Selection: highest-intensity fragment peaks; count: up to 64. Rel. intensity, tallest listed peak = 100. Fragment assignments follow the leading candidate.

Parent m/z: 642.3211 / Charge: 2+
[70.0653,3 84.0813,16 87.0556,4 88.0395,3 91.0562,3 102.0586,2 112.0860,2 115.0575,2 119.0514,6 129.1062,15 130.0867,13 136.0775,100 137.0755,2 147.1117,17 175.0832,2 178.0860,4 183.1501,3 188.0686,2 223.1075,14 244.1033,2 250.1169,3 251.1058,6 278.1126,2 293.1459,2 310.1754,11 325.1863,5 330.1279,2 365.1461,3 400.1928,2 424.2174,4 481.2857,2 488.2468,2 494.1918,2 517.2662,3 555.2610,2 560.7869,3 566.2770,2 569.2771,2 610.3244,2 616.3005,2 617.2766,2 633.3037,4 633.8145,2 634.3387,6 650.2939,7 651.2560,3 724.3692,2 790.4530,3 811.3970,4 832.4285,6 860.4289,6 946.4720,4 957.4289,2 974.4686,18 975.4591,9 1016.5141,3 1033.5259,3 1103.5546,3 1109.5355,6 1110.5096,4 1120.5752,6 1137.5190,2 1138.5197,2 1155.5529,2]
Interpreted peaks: 147.1117 -> y1 | 310.1754 -> y2 | 424.2174 -> y3 | 634.3387 -> y5 | 790.4530 -> y6 | 1033.5259 -> y8 | 517.2662 -> y8^2 | 1120.5752 -> y9 | 560.7869 -> y9^2 | 251.1058 -> b2 | 365.1461 -> b3 | 494.1918 -> b4 | 650.2939 -> b5 | 860.4289 -> b7 | 974.4686 -> b8 | 1137.5190 -> b9 | 569.2771 -> b9^2 | 130.0867 -> y1-NH3 | 293.1459 -> y2-NH3 | 1016.5141 -> y8-NH3 | 1103.5546 -> y9-NH3 | 957.4289 -> b8-NH3 | 223.1075 -> a2 | 832.4285 -> a7 | 946.4720 -> a8 | 1109.5355 -> a9 | 633.3037 -> precursor-H2O^2 | 633.8145 -> precursor-NH3^2 | 250.1169 -> NY-CO internal | 278.1126 -> NY internal | 325.1863 -> PLN internal | 400.1928 -> NER internal | 481.2857 -> RPLN internal | 488.2468 -> PLNY internal | 70.0653 -> Imm-P | 84.0813 -> Imm-K-NH3 | 87.0556 -> Imm-N | 112.0860 -> Imm-R-NH3 | 136.0775 -> Imm-Y | 975.4591 -> b8 isotope | 1138.5197 -> b9 isotope
Candidate: YSNERPLNYK (confident)
Mods: none | Elemental formula: C57H86N16O18 | Calculated mass: 1282.6306 Da | Precursor error: -2.3 ppm | Explained intensity: 82% | Cleavages seen: 8 of 9 | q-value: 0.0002 | Protein: Multiple inositol polyphosphate phosphatase 1 (100578307, A0A7M7G9X0) | Protein's organism: Apis mellifera | Measured neutral mass: 1282.628 Da

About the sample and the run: Sample source (organism): Apis mellifera. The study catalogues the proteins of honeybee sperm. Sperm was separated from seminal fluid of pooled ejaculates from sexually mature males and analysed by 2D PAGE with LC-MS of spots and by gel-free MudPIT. Experimental condition: material: sperm; time: adult male, 2-3 weeks after emergence; method: MudPIT, strong cation exchange then C18, Agilent QTOF. Digestion protease: trypsin.